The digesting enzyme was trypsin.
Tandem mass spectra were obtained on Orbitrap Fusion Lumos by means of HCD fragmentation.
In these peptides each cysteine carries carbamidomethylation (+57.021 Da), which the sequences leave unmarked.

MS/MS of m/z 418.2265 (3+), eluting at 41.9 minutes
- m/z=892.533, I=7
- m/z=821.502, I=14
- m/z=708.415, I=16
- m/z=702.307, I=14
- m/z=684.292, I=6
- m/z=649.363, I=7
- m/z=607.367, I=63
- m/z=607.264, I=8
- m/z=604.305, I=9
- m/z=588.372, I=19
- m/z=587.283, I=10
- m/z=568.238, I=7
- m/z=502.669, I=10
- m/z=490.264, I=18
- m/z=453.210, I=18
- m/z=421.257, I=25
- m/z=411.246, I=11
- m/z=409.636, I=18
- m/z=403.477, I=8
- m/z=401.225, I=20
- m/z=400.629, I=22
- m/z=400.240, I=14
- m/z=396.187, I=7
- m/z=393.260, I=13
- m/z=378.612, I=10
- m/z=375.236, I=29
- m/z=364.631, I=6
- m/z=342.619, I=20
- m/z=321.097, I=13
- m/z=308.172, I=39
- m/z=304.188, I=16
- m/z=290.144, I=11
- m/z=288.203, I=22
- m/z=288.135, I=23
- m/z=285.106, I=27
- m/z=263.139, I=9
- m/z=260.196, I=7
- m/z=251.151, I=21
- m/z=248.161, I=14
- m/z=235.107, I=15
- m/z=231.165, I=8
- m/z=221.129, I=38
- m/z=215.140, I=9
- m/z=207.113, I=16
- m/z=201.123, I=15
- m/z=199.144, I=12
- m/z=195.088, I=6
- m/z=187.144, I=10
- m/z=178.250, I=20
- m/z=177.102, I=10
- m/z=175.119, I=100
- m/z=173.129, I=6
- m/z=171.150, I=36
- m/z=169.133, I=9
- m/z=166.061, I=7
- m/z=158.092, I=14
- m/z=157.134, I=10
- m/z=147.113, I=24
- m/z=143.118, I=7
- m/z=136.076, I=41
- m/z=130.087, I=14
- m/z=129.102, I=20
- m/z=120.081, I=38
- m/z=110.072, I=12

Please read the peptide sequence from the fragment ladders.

The precursor sits at m/z 418.2265 with charge 3+, so the neutral mass is 1251.658 Da.

The y series is read from the C-terminus and starts from water plus a proton (19.018):
y1 175.119: +156.101 = R
y2 288.203: +113.084 = L/I
y3 375.236: +87.033 = S
y4 490.264: +115.028 = D
y5 604.305: +114.041 = N
Last y ion to MH+: 648.36 = unidentified residues

b series | from N-terminus | start H+ (1.007):
b2 251.151: +250.144 = a mass that would fit H + L/I
b3 308.172: +57.021 = G
b4 421.257: +113.085 = L/I
b6 649.363: +228.106 = a mass that would fit D + L/I, or E + V, or M + P

Together the steps give [gap 250.144]GL[gap 228.106]NDSLR, with each open stretch written as its mass. L is written for L/I.

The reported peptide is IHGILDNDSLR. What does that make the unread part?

IH weighs 250.143, for the gap of 250.144.
LD weighs 228.111, for the gap of 228.106.
The whole peptide comes to 1251.657 Da, against 1251.658 measured.

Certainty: 99%
Annotation: [(110.072, "imm. H"), (158.092, "y1-NH3"), (175.119, "y1"), (251.151, "b2"), (288.203, "y2"), (308.172, "b3"), (375.236, "y3"), (393.260, "a4"), (421.257, "b4"), (490.264, "y4"), (587.283, "y5-NH3"), (604.305, "y5"), (649.363, "b6"), (702.307, "y6-NH3")]